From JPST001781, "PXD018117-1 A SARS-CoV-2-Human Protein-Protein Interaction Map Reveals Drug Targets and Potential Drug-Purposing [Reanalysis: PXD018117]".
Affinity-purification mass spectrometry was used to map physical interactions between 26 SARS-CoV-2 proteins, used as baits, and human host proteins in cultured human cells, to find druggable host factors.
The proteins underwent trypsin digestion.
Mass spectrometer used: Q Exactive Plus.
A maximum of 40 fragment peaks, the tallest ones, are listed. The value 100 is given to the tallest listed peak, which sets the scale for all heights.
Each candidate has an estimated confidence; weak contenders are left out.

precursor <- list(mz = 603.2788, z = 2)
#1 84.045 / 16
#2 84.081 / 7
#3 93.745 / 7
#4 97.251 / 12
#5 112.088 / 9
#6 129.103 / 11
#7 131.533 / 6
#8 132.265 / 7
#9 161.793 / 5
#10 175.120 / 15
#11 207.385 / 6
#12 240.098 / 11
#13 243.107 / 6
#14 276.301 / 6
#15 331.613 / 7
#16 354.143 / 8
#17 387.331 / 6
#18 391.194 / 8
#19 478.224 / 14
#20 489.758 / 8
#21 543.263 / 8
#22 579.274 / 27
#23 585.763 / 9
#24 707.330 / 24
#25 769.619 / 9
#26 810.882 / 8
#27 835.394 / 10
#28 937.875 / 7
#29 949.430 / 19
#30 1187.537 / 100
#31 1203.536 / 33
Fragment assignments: y1 175.120 | y3 391.194 | y4 478.224 | y5 579.274 | y6 707.330 | y7 835.394 | y8 949.430 | b2-NH3 240.098 | b3-NH3 354.143 | imm(E-H2O) 84.045 | imm(R-NH3) 112.088
Candidates, best first:
1) QQNQQTSSER [firm, 99%]
Monoisotopic mass: 1204.5432 Da | Precursor mass error: -0.2 ppm | Matched intensity: 37% | Cleavages seen: 7 of 9 | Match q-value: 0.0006 | Neutral mass: 1204.543 Da | Order not shown by the fragments: S8-E9